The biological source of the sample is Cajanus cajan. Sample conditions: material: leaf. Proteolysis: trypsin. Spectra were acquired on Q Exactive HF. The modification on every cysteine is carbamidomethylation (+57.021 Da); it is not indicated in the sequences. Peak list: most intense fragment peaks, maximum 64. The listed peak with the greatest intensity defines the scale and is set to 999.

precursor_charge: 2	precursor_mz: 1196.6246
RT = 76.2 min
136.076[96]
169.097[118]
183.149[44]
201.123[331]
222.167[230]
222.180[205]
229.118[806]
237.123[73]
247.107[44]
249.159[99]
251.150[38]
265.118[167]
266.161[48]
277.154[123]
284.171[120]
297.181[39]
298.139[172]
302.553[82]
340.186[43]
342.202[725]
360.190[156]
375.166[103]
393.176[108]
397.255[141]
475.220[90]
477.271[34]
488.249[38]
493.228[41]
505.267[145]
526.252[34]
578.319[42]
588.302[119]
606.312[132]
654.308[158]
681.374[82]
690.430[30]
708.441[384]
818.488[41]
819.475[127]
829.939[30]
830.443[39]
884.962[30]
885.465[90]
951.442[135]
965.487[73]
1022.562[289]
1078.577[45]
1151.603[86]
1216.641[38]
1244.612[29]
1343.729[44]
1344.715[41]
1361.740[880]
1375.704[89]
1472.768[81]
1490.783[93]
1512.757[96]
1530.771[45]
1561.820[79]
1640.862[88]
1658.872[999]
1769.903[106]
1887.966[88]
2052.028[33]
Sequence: DIIYTQPAEPLEGEQPTILHK
Confidence: 0.99
Formula: C108H170N26O35
Theoretical neutral mass: 2391.2322 Da
Precursor error: +1.0 ppm
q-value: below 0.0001
From protein: Probable glutamyl endopeptidase, chloroplastic (KK1_030772, A0A151RYR0)
Residues: 429-449
Organism: Cajanus cajan
Annotated peaks: 136.076 is immonium Y, 169.097 is internal PA, 201.123 is a2, 229.118 is b2, 237.123 is internal YT-CO, 247.107 is internal YT-H2O, 249.159 is internal IY-CO, 251.150 is internal LH, 265.118 is internal YT, 266.161 is y2-H2O, 277.154 is internal IY, 284.171 is y2, 298.139 is internal PAE, 340.186 is internal EPL, 342.202 is b3, 375.166 is internal YTQ-H2O, 393.176 is internal YTQ, 397.255 is y3, 477.271 is a4, 505.267 is b4, 526.252 is internal PLEGE, 578.319 is a5, 588.302 is b5-H2O, 606.312 is b5, 654.308 is internal PLEGEQ, 681.374 is y12++, 690.430 is y6-H2O, 708.441 is y6, 818.488 is y7-H2O, 819.475 is y7-NH3, 829.939 is y15++, 830.443 is y15++ isotope, 884.962 is y16-H2O++, 1022.562 is y9, 1151.603 is y10, 1343.729 is y12-H2O, 1344.715 is y12-NH3, 1361.740 is y12, 1472.768 is y13-H2O, 1490.783 is y13, 1561.820 is y14, 1640.862 is y15-H2O, 1658.872 is y15, 1769.903 is y16-NH3, 1887.966 is y17